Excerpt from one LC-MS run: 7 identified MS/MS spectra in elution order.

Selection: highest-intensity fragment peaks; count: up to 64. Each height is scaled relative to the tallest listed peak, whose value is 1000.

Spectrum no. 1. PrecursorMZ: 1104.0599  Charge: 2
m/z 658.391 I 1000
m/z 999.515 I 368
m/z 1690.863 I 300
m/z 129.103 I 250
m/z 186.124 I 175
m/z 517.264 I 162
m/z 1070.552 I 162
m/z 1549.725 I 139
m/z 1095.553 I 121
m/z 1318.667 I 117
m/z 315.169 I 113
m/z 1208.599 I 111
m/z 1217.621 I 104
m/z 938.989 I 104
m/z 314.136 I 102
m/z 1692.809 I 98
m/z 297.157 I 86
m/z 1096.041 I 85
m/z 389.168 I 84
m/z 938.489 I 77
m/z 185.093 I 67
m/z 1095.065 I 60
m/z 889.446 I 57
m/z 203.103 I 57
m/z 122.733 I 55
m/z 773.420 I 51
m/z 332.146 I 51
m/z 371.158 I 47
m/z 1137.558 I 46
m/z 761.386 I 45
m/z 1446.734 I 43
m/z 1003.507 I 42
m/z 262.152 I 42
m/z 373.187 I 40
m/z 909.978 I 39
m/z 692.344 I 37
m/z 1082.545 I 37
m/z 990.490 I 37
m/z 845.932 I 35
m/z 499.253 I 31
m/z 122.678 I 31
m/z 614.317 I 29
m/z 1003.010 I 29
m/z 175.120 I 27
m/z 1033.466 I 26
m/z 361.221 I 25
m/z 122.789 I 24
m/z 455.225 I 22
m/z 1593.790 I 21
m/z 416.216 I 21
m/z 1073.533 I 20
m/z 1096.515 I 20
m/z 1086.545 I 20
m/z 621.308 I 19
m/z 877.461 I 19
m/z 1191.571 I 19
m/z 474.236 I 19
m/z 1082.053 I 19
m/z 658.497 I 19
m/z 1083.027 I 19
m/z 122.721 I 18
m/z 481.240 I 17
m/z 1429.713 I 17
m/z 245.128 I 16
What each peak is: y1 at 175.120; y2 at 262.152; y3 at 361.221; y6 at 658.391; y7 at 773.420; y9 at 999.515; y10 at 1070.552; y11 at 1217.621; y12 at 1318.667; y13 at 1446.734; y14 at 1593.790; y15 at 1690.863; y15++ at 845.932; y16++ at 909.978; y17++ at 938.489; y18++ at 1003.010; b2 at 203.103; b3 at 332.146; b4 at 389.168; b5 at 517.264; b6 at 614.317; b7 at 761.386; b8 at 889.446; b9 at 990.490; b10 at 1137.558; b11 at 1208.599; b14 at 1549.725; y2-NH3 at 245.128; y13-NH3 at 1429.713; b2-H2O at 185.093; b3-H2O at 314.136; b4-H2O at 371.158; b5-H2O at 499.253; b11-NH3 at 1191.571; precursor-NH3++ at 1095.553; int GK at 186.124; int EGK-H2O at 297.157; int EGK at 315.169; int PFQ at 373.187; int TEGK at 416.216; int PFQT at 474.236; int PFQTF at 621.308; int PFQTFA at 692.344; y17++ isotope at 938.989; y18++ isotope at 1003.507
Shortlist:
#1 TTEGKPFQTFAPEDPSLVSR: 99%
Source protein: ATP-dependent zinc metalloprotease FtsH (ftsH, Q72CK5)
Residues: 63-82
Taxon: Nitratidesulfovibrio vulgaris
Stretches of unproven order: P12-E13, P15-L17

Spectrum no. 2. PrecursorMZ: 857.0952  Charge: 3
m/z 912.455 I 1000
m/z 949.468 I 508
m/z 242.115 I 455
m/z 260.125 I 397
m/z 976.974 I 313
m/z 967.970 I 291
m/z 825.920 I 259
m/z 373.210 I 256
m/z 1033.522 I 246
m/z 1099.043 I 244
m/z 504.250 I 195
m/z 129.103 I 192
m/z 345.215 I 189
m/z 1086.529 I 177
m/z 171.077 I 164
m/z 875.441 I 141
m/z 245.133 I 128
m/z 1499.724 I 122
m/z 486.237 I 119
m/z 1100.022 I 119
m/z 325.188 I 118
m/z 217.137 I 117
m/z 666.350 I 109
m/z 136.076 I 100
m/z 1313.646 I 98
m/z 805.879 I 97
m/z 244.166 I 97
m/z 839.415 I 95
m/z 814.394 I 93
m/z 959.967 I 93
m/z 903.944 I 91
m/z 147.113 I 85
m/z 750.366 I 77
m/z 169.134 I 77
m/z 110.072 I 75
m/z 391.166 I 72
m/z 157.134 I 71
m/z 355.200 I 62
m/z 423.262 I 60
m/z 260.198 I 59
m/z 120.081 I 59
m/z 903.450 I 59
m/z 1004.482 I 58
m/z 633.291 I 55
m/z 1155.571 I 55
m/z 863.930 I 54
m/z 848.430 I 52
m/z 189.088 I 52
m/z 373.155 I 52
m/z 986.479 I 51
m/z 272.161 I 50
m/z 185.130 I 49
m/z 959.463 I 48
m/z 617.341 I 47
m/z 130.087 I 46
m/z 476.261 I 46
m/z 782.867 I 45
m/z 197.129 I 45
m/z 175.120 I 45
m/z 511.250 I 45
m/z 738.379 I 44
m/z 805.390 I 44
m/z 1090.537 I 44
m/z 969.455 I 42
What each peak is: y1 at 147.113; y2 at 260.198; y3 at 423.262; y5 at 666.350; y8 at 949.468; y9 at 1086.529; y14 at 1499.724; y14++ at 750.366; y15++ at 814.394; y16++ at 863.930; y17++ at 912.455; y18++ at 976.974; y19++ at 1033.522; y20++ at 1099.043; y21++ at 1155.571; b2 at 189.088; b3 at 260.125; b4 at 373.210; b5 at 504.250; b6 at 617.341; b13 at 1313.646; y1-H2O at 129.103; y1-NH3 at 130.087; y15-H2O++ at 805.390; y15-NH3++ at 805.879; y17-H2O++ at 903.450; y17-NH3++ at 903.944; y18-H2O++ at 967.970; y20-NH3++ at 1090.537; b2-H2O at 171.077; b3-H2O at 242.115; b4-H2O at 355.200; b5-H2O at 486.237; a4 at 345.215; int AI-CO at 157.134; int PV-CO at 169.134; int AI at 185.130; int PV at 197.129; int IM-CO at 217.137; int IM at 245.133; int SAI at 272.161; int PVQ at 325.188; int PVQGE at 511.250; immonium H at 110.072; immonium Y at 136.076
Shortlist:
#1 TSAIMIEPVQGEGGIHPADNEYLK: 99%
Source protein: Acetylornithine aminotransferase (argD, Q6LY90)
Residues: 185-208
Taxon: Methanococcus maripaludis
Stretches of unproven order: T1-S2, G11-G13, G14-I15, P17-D19, N20-E21

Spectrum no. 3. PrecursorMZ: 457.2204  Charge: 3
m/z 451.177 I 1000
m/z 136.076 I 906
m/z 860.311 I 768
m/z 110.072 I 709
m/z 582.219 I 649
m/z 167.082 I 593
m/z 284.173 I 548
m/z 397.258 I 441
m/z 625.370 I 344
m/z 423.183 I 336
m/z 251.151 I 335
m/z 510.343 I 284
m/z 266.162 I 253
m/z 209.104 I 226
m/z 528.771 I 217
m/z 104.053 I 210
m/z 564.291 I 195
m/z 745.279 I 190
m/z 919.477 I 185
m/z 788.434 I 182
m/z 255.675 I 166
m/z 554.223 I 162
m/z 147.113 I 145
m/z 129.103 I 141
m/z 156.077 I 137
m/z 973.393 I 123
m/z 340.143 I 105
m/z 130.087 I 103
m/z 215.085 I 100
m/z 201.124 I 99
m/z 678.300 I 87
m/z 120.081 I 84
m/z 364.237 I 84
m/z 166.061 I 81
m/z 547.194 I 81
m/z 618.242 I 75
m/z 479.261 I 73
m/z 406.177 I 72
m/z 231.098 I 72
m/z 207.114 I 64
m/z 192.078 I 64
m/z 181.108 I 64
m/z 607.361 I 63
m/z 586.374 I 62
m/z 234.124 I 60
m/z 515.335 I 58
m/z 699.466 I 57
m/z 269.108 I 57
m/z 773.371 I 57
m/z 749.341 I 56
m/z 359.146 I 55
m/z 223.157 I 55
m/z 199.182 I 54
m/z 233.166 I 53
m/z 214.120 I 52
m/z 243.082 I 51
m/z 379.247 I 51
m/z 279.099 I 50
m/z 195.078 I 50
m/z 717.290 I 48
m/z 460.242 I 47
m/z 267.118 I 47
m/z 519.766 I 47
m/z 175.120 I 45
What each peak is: y1 at 147.113; y2 at 284.173; y3 at 397.258; y4 at 510.343; y4++ at 255.675; y5 at 625.370; y6 at 788.434; y7 at 919.477; y7++ at 460.242; y8++ at 528.771; y9++ at 564.291; b2 at 243.082; b4 at 451.177; b5 at 582.219; b6 at 745.279; b7 at 860.311; b8 at 973.393; y1-H2O at 129.103; y1-NH3 at 130.087; y2-H2O at 266.162; y3-H2O at 379.247; y5-H2O at 607.361; y8-H2O++ at 519.766; a2 at 215.085; a4 at 423.183; a5 at 554.223; a6 at 717.290; int AH-CO at 181.108; int AH at 209.104; int LH-CO at 223.157; int LH at 251.151; int HM at 269.108; int YD at 279.099; int MAH at 340.143; int LLH at 364.237; int DLLH at 479.261; immonium M at 104.053; immonium H at 110.072; immonium Y at 136.076
Shortlist:
#1 (pyro)-QMAHMYDLLHK: 99%
Source protein: HMGL-like domain protein (DVU_0398, Q72F17)
Residues: 72-82
Taxon: Nitratidesulfovibrio vulgaris
Stretches of unproven order: Q1-M2

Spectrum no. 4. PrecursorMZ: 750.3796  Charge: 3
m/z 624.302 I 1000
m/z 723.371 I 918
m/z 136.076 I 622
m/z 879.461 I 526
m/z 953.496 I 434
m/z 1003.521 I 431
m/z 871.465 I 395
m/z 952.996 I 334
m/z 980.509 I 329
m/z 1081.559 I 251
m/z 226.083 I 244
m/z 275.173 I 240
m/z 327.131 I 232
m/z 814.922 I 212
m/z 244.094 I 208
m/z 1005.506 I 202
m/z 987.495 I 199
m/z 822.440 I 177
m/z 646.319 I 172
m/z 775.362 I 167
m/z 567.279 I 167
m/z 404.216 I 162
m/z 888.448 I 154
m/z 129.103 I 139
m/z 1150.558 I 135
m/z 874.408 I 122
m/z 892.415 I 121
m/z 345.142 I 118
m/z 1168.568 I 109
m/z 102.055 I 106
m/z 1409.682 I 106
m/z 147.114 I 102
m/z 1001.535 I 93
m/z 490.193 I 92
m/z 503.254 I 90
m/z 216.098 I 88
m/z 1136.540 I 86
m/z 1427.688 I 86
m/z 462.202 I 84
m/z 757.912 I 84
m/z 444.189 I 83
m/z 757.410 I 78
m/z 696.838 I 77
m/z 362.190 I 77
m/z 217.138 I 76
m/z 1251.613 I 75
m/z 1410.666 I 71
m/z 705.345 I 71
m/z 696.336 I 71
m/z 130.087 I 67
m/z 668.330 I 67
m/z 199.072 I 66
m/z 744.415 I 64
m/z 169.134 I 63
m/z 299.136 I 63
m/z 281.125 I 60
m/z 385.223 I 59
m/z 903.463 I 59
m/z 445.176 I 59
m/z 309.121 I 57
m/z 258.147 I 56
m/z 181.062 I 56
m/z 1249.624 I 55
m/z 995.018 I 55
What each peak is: y1 at 147.114; y3 at 275.173; y4 at 404.216; y5 at 567.279; y6 at 624.302; y7 at 723.371; y7++ at 362.190; y8 at 822.440; y9 at 879.461; y10 at 980.509; y11 at 1081.559; y14++ at 757.410; y15++ at 814.922; y16++ at 871.465; y17++ at 952.996; y18++ at 1003.521; b2 at 244.094; b3 at 345.142; b7 at 892.415; b8 at 1005.506; b8++ at 503.254; b9 at 1168.568; b12 at 1427.688; y1-H2O at 129.103; y1-NH3 at 130.087; y3-NH3 at 258.147; b2-H2O at 226.083; b3-H2O at 327.131; b4-H2O at 490.193; b7-H2O at 874.408; b8-H2O at 987.495; b9-H2O at 1150.558; b10-H2O at 1251.613; b12-H2O at 1409.682; b12-NH3 at 1410.666; a1 at 102.055; a2 at 216.098; int LDR at 385.223; immonium Y at 136.076; y14++ isotope at 757.912; y17++ isotope at 953.496
Shortlist:
#1 ENTYLDRLYTTGVVGYEGAK: 99%
Source protein: Hydroxylamine reductase (hcp, P31101)
Residues: 319-338
Taxon: Nitratidesulfovibrio vulgaris
Stretches of unproven order: E1-N2, G18-A19
Another precursor seems to contribute: IMPGIHQNGGMIIIEGDIEGR (3+), giving y6 at 646.319; y7 at 775.362; y8 at 888.448; y9 at 1001.535; b11 at 1136.540; b12 at 1249.624

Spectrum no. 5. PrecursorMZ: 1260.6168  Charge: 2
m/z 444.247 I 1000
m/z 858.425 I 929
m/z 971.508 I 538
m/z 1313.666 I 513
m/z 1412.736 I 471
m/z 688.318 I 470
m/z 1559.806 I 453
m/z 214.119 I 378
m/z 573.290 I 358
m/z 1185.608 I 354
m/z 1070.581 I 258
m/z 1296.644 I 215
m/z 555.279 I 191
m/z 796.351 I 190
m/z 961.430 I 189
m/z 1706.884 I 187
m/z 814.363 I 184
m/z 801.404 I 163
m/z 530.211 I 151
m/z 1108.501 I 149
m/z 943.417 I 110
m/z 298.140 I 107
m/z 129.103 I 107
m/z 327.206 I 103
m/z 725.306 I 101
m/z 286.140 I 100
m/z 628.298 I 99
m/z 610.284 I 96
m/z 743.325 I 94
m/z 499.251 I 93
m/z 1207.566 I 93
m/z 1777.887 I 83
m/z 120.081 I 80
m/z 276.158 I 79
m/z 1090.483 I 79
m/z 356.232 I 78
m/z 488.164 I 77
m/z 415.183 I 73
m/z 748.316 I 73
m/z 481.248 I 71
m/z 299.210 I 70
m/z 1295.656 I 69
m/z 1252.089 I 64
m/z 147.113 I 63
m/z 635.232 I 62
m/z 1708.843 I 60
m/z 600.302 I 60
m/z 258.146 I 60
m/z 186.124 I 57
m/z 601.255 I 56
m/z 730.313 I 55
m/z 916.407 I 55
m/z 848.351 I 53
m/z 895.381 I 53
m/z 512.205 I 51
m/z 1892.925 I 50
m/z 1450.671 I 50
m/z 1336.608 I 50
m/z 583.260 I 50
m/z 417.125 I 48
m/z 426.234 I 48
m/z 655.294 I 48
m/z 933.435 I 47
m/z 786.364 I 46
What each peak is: y1 at 147.113; y2 at 276.158; y4 at 444.247; y5 at 573.290; y6 at 688.318; y7 at 801.404; y8 at 858.425; y9 at 971.508; y10 at 1070.581; y11 at 1185.608; y12 at 1313.666; y13 at 1412.736; y14 at 1559.806; y15 at 1706.884; y17 at 1892.925; b3 at 214.119; b4 at 327.206; b6 at 499.251; b7 at 628.298; b8 at 743.325; b9 at 814.363; b10 at 961.430; b11 at 1108.501; b12 at 1207.566; b14 at 1450.671; y1-H2O at 129.103; y2-H2O at 258.146; y4-H2O at 426.234; y5-H2O at 555.279; y12-H2O at 1295.656; y12-NH3 at 1296.644; b6-H2O at 481.248; b7-H2O at 610.284; b8-H2O at 725.306; b9-H2O at 796.351; b10-H2O at 943.417; b11-H2O at 1090.483; a3 at 186.124; a4 at 299.210; a7 at 600.302; a9 at 786.364; a10 at 933.435; int LGD at 286.140; int EPA at 298.140; int LGDE at 415.183; int GDED at 417.125; immonium F at 120.081
Shortlist:
#1 GGVLGDEDAFFVQDVLGLDEPAEK: 99%
Source protein: Cobyrinic acid a,c-diamide synthase family protein (DVU_1438, Q72C46)
Residues: 48-71
Taxon: Nitratidesulfovibrio vulgaris
Stretches of unproven order: G1-V3, G5-D6, P21-A22

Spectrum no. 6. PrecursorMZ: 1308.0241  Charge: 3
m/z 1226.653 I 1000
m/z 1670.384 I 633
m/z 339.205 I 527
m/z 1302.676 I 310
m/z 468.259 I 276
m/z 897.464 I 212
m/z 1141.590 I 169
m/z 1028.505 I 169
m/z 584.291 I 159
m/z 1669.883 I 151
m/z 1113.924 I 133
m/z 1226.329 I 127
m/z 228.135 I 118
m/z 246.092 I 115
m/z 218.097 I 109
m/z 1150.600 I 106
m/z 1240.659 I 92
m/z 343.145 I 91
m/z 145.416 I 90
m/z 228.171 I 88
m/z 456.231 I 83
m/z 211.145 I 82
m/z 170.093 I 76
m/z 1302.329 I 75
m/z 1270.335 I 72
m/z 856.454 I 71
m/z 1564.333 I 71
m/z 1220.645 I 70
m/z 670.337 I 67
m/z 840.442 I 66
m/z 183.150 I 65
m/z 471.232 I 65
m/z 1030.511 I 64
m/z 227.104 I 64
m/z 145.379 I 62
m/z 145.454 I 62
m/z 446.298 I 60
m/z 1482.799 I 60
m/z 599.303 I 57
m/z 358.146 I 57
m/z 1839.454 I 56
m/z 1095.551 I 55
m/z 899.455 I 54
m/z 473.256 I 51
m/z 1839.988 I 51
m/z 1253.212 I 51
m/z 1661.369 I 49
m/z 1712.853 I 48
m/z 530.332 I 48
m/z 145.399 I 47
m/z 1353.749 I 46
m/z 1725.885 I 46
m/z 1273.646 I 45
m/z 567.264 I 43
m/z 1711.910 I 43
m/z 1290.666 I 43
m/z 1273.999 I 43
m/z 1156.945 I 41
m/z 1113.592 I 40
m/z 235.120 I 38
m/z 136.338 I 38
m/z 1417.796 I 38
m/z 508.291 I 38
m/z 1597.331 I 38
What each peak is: y4 at 446.298; y9++ at 530.332; y24++ at 1353.749; y25++ at 1417.796; y29++ at 1669.883; y32+++ at 1226.329; b2 at 246.092; b3 at 343.145; b4 at 456.231; b5 at 584.291; b20++ at 1150.600; y2-H2O at 228.171; y29-NH3++ at 1661.369; b5-NH3 at 567.264; b20-H2O++ at 1141.590; a2 at 218.097; precursor-NH3+++ at 1302.329
Shortlist:
#1 NMPLQPDYEKSDVISILNELVGEYDRSKIESLVK: 90%
Source protein: CDC48 cell division cycle protein family member (MMP0176, Q6M0U2)
Residues: 360-393
Taxon: Methanococcus maripaludis
Stretches of unproven order: N1-M2, P6-E9, S11-L20, V21-D25, R26-E30, S31-K34
Another precursor seems to contribute: LNLGSLGYNYSNLDDNTEINPEMLVLMGGLAMPHSK (3+), giving b2 at 228.135; y4 at 468.259; y5 at 599.303; y6 at 670.337; y8 at 840.442; y9 at 897.464; y10 at 1028.505; b10 at 1095.551; y12 at 1240.659

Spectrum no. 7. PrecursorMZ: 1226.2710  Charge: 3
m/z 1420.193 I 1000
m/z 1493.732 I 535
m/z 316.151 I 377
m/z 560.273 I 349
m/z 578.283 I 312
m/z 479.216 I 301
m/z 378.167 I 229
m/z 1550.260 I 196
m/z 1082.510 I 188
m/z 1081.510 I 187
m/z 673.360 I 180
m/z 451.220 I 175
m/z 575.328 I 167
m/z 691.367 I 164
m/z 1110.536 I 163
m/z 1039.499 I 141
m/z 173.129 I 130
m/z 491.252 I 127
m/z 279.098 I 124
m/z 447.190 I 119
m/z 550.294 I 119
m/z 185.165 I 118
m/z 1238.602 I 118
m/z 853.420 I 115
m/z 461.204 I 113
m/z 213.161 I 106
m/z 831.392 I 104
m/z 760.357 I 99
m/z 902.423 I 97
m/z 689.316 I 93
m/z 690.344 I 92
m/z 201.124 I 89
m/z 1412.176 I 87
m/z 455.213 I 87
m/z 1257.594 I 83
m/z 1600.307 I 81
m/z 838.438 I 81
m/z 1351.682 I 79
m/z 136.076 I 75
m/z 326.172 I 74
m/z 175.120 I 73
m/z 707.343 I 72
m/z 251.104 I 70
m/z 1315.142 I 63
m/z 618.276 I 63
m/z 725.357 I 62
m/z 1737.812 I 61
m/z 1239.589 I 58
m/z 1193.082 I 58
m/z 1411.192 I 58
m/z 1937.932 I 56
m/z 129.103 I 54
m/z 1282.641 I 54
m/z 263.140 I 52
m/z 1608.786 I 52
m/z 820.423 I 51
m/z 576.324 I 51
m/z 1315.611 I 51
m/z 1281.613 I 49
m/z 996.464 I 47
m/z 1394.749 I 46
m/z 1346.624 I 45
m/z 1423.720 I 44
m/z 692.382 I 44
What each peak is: y1 at 175.120; y5 at 575.328; y7 at 853.420; y8 at 1039.499; y9 at 1110.536; y10 at 1238.602; y11 at 1351.682; y14 at 1608.786; y15 at 1737.812; y17 at 1937.932; y22++ at 1193.082; y23++ at 1257.594; y26++ at 1420.193; y28++ at 1550.260; b2 at 201.124; b3 at 316.151; b4 at 479.216; b5 at 578.283; b6 at 691.367; b7 at 838.438; y26-H2O++ at 1411.192; b4-H2O at 461.204; b5-H2O at 560.273; b6-H2O at 673.360; b7-H2O at 820.423; a2 at 173.129; a4 at 451.220; int VL-CO at 185.165; int VL at 213.161; int DY-CO at 251.104; int YV at 263.140; int DY at 279.098; int PLD at 326.172; int DYV at 378.167; int PLDE at 455.213; int IDYV at 491.252; int PLDEY at 618.276; int PLDEYA at 689.316; immonium Y at 136.076
Shortlist:
#1 SIDYVLFPLDEYAAAASIEDAALQAWYDSNKAR: 99%
Source protein: Periplasmic chaperone PpiD (DVU_1065, Q72D64)
Residues: 188-220
Taxon: Nitratidesulfovibrio vulgaris
Stretches of unproven order: S1-I2, P8-D10, Y12-A16, S17-I18, D20-A22, Y27-D28, S29-A32

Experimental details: The study covers Nitratidesulfovibrio vulgaris str. Hildenborough and Methanococcus maripaludis S2. Recorded for this sample: material: whole cells; medium: CCMA medium, anaerobic, 37 °C; time: stationary phase. Digested with trypsin. MS/MS on Orbitrap Exploris 480, fragmentation by HCD.